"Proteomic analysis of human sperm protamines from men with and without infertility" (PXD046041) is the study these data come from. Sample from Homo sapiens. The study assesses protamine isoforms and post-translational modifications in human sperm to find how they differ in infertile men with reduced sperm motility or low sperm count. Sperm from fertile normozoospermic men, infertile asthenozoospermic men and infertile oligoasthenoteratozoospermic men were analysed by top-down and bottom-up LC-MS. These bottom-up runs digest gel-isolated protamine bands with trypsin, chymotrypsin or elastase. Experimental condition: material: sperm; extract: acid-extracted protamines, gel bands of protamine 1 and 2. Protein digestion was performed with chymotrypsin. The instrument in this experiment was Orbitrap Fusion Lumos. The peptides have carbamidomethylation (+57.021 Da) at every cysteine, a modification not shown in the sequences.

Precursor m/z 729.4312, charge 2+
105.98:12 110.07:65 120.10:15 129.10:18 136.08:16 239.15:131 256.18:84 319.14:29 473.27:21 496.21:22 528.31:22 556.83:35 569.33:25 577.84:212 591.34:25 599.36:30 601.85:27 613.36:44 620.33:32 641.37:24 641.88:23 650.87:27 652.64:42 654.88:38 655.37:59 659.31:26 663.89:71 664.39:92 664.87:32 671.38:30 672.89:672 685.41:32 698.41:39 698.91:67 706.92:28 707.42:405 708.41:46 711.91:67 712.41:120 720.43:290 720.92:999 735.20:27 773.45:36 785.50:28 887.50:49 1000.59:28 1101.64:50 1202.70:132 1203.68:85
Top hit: VRTTINKNARATL, secure, 99%
Monoisotopic mass: 1456.8474 Da
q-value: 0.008
Protein: Large ribosomal subunit protein eL28 (RPL28, P46779)
Stretches of unproven order: V1-R2, K7-R10
Ion assignments:
239.15 → b2-NH3
256.18 → b2
569.33 → b10-NH3++
577.84 → b10++
601.85 → y11++
613.36 → b11++
654.88 → b12-H2O++
655.37 → b12-NH3++
663.89 → b12++
664.39 → b12++ isotope
671.38 → y12-NH3++
685.41 → b6
720.43 → parent-H2O++
720.92 → parent-NH3++
773.45 → y7
887.50 → y8
1000.59 → y9
1101.64 → y10
1202.70 → y11